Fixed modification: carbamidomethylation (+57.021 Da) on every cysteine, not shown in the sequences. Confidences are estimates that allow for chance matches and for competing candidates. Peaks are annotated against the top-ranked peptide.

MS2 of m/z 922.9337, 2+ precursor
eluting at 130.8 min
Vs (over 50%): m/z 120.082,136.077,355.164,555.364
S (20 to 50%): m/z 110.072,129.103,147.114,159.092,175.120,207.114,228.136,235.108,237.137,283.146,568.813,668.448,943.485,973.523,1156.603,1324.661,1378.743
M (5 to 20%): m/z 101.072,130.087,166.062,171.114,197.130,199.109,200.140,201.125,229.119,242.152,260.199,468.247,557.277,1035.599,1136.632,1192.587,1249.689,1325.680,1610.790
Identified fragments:
147.114 y1
260.199 y2
973.523 y8
1610.790 y13
235.108 b2
129.103 y1-H2O
130.087 y1-NH3
207.114 a2
120.082 immonium F
136.077 immonium Y
Best candidate: SFYDMEVVEEENILK (confidence 90%)
PTMs: none
Chemical formula: C82H125N17O29S
Mass error: -1.2 ppm
Explained intensity: 32%
Backbone bonds with an ion: 4 of 14
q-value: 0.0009
Source protein: Translation initiation factor eIF2B subunit epsilon (GCD6, P87163)
Location: 681-695
Species: Candida albicans
Neutral mass: 1843.853 Da

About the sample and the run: Organism(s): Candida albicans. Sample details: material: isolated mitochondria; extract: FASP trypsin digest. Digestion of the proteins employed trypsin. Mass spectrometer: LTQ Orbitrap Elite. Fragmentation method: HCD.